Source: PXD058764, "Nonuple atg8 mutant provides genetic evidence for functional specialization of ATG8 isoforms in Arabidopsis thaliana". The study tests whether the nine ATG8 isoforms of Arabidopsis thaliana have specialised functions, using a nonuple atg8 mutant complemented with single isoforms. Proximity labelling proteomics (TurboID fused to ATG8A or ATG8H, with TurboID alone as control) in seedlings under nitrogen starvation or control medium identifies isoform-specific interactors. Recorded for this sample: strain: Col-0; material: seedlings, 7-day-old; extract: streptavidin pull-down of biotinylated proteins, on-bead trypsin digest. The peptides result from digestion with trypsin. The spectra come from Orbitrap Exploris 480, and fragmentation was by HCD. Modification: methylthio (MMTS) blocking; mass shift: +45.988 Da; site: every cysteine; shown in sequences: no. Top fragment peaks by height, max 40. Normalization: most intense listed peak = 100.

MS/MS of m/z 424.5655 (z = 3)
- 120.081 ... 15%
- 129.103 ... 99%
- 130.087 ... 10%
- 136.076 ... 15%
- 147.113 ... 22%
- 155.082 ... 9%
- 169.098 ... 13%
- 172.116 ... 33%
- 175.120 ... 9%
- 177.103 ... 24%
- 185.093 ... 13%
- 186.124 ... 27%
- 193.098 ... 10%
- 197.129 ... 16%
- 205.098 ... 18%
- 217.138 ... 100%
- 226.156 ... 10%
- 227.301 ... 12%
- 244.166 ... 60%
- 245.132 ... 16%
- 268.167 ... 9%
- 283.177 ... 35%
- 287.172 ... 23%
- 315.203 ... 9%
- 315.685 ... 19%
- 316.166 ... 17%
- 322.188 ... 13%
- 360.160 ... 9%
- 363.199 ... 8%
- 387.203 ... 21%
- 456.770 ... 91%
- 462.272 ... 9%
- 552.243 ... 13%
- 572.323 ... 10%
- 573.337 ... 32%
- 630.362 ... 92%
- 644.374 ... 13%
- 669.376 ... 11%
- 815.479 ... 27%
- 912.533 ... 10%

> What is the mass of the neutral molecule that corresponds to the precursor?
1270.675 Da, calculated as (m/z − 1.00728) × 3.

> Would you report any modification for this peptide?
No, there is none to report.

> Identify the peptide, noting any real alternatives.
MLDPGKPAFAPK
Probability: 99%
Also possible: none

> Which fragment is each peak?
immonium F = 120.081; y1-H2O = 129.103; y1-NH3 = 130.087; y1 = 147.113; internal PG = 155.082; internal PA = 169.098; internal GK = 186.124; a2 = 217.138; y2-H2O = 226.156; y2 = 244.166; b2 = 245.132; internal PGK = 283.177; y3 = 315.203; y6 2+ = 315.685; internal PAF = 316.166; b3 = 360.160; internal PAFA = 387.203; y9 2+ = 456.770; y4 = 462.272; y6 = 630.362; y8 = 815.479; y9 = 912.533

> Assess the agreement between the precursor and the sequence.
The theoretical value, m/z 424.5654, yields a relative error of +0.2 ppm.